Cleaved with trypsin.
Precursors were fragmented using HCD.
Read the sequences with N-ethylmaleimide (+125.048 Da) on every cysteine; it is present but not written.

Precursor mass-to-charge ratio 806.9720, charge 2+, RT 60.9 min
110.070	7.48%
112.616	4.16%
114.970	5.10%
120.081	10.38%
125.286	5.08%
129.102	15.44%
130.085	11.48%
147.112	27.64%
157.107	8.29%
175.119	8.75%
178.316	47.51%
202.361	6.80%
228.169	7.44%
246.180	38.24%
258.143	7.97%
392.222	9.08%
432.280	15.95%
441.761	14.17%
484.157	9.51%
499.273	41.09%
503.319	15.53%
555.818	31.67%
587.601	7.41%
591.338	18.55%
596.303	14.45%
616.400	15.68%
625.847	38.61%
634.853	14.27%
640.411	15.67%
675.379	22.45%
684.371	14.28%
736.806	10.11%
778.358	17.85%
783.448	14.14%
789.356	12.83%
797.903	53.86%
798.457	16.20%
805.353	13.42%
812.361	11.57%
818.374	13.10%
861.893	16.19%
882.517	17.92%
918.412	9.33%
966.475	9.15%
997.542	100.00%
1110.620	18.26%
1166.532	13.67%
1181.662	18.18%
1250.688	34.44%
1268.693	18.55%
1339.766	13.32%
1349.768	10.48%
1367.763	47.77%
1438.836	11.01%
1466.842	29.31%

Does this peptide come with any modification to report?
Modifications to report: none.

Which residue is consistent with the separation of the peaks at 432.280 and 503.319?
The gap comes to 71.039. The residue that fits is alanine (A), residue mass 71.037.

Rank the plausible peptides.
1) RQAVTQVVDIASVVK, probability 0.99

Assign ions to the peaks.
129.10 is y1-H2O, 130.09 is y1-NH3, 147.11 is y1, 228.17 is y2-H2O, 246.18 is y2, 258.14 is int(ASV), 392.22 is b7^2, 432.28 is y4, 441.76 is b8^2, 499.27 is b9^2, 503.32 is y5, 555.82 is b10^2, 591.34 is b11^2, 616.40 is y6, 625.85 is b12-H2O^2, 634.85 is b12^2, 675.38 is b13-H2O^2, 684.37 is b6, 783.45 is b7, 798.46 is prec-NH3^2, 882.52 is b8, 997.54 is b9, 1110.62 is b10, 1181.66 is b11, 1250.69 is b12-H2O, 1268.69 is b12, 1339.77 is a13, 1349.77 is b13-H2O, 1367.76 is b13, 1438.84 is y14-H2O, 1466.84 is b14